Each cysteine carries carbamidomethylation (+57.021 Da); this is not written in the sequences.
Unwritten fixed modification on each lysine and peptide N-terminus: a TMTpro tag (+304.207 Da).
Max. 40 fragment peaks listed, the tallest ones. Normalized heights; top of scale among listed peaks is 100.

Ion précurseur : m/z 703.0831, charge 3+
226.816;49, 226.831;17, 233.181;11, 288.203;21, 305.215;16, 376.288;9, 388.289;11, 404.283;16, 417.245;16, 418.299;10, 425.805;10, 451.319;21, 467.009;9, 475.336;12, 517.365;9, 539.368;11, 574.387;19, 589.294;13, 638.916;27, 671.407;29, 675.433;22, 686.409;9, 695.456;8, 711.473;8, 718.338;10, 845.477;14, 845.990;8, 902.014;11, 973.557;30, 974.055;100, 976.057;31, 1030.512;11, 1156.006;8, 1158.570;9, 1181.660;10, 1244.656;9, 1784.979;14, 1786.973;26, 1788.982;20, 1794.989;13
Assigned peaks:
  288.203 y2
  417.245 y3
  589.294 y5
  718.338 y6
  1030.512 y9
  1158.570 y10
  845.477 y12++
  418.299 b1
  425.805 b2++
  475.336 b3++
  539.368 b4++
  638.916 b6++
  695.456 b7++
  902.014 b11-NH3++
  305.215 cleaved tag
Rank 1: LKVQAQIQ[Deamidated]GDEIR (prob. 99%)
PTMs: deamidation on Q8
Chemical formula: C80[13C]14H161N21[15N]4O28
Monoisotopic mass: 2106.2294 Da
Precursor mass error: -0.9 ppm
Share of listed intensity explained: 28%
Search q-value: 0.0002
Residues the ladder does not order: A5-Q6, G9-D10, I12-R13

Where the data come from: The protease used was trypsin. The experiment used Orbitrap Fusion Lumos as its mass spectrometer.